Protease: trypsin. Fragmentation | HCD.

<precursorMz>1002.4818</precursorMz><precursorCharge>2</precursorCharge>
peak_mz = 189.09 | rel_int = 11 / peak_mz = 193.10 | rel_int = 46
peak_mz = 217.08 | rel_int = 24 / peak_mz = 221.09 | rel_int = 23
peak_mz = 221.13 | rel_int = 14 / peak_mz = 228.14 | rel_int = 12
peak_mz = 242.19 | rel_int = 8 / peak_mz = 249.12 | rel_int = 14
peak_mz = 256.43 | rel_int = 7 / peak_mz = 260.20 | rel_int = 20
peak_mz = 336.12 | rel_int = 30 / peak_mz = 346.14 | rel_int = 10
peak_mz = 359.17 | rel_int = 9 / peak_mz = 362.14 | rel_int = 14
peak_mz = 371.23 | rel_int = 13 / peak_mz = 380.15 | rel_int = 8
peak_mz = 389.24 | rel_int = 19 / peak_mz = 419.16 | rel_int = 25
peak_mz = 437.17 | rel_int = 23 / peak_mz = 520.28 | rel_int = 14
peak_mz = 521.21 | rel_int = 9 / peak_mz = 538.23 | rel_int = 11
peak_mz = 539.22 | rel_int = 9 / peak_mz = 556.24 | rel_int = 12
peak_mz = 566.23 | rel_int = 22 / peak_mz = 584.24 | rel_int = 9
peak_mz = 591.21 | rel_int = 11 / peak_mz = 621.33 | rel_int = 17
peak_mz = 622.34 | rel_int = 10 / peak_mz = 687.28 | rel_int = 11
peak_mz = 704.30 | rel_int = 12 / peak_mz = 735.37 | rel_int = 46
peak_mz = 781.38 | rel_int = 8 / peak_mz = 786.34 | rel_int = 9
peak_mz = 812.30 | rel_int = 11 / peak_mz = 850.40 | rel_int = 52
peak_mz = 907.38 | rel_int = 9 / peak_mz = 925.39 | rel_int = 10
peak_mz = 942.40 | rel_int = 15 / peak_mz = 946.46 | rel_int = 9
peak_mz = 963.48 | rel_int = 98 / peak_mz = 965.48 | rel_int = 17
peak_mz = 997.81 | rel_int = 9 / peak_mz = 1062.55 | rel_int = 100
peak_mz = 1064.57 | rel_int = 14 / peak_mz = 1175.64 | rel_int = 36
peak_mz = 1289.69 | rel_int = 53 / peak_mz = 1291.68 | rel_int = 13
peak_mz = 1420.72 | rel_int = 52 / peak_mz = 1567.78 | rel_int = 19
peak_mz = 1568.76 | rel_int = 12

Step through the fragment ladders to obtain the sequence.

Neutral mass 2002.949 Da (precursor m/z 1002.4818, 2+).

Series: y; read from: C-terminus; start: water plus a proton (19.018):
y2 260.20: +241.18 = a gap that could be K + L/I
y3 389.24: +129.04 = E
y4 520.28: +131.04 = M
y5 621.33: +101.05 = T
y6 735.37: +114.04 = N
y7 850.40: +115.03 = D
y8 963.48: +113.08 = L/I
y9 1062.55: +99.07 = V
y10 1175.64: +113.09 = L/I
y11 1289.69: +114.05 = N
y12 1420.72: +131.03 = M
y13 1567.78: +147.06 = F
Difference between MH+ and the last y ion: 436.18 = unidentified residues

b series, N-terminal end first, starting from the mass of a proton (1.007):
b2 221.09: +220.08 = a gap that could be G + Y
b3 336.12: +115.03 = D
b4 437.17: +101.05 = T
b? 942.40: +505.23 = unidentified residues

What the steps support is [220.08 Da]DTFMNLVLDNTME[241.18 Da]; they leave the rest open. L = Leu or Ile.

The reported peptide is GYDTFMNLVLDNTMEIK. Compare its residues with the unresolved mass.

220.08 Da is GY, whose residues add up to 220.085.
241.18 Da is IK, whose residues add up to 241.179.
The whole peptide comes to 2002.938 Da, against 2002.949 measured.

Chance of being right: 99%
Annotation: 189.09 internal DT-28, 193.10 a_2, 217.08 internal DT, 221.09 b_2, 221.13 internal TF-28, 228.14 internal NL, 242.19 y_2-18, 249.12 internal TF, 260.20 y_2, 336.12 b_3, 359.17 internal MNL, 362.14 internal TME, 371.23 y_3-18, 389.24 y_3, 419.16 b_4-18, 437.17 b_4, 520.28 y_4, 566.23 b_5-18, 621.33 y_5, 735.37 y_6, 812.30 b_7-17, 850.40 y_7, 925.39 b_8-17, 942.40 b_8, 946.46 y_8-17, 963.48 y_8, 1062.55 y_9, 1175.64 y_10, 1289.69 y_11, 1420.72 y_12, 1567.78 y_13